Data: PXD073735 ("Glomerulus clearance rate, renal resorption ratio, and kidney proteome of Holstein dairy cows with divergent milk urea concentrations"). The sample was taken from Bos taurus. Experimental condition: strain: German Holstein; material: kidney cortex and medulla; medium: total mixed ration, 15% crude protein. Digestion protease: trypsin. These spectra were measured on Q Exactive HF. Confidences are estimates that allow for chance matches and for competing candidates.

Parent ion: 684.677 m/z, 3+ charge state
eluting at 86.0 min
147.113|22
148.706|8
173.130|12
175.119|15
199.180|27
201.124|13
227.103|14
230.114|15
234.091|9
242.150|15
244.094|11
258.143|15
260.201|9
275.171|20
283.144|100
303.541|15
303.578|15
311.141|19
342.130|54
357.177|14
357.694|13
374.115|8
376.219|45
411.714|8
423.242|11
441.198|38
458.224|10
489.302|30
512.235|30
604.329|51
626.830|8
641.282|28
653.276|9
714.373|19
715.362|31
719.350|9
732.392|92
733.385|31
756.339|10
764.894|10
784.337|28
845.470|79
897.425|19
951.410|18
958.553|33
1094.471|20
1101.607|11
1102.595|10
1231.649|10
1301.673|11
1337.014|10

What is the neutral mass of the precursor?
Result 2051.009 Da; calc: (m/z − 1.00728) × 3.

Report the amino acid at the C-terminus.
That is lysine (K).

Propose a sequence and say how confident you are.
FYPEDVAEE[Methyl]LIQDITQK
Confidence in the match: fairly confident

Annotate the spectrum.
147.11 -> y1; 227.10 -> internal-PE; 230.11 -> internal-TQ; 242.15 -> internal-IQ; 244.09 -> internal-QD; 258.14 -> y2-17; 275.17 -> y2; 283.14 -> a2; 311.14 -> b2; 342.13 -> internal-PED; 357.18 -> internal-IQD; 357.69 -> y6-18^2; 376.22 -> y3; 423.24 -> y7^2; 441.20 -> internal-PEDV; 458.22 -> internal-QDIT; 489.30 -> y4; 512.24 -> internal-PEDVA; 604.33 -> y5; 714.37 -> y6-18; 715.36 -> y6-17; 732.39 -> y6; 845.47 -> y7; 951.41 -> b8; 958.55 -> y8; 1094.47 -> b9; 1101.61 -> y9; 1301.67 -> y11

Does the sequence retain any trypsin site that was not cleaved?
None present.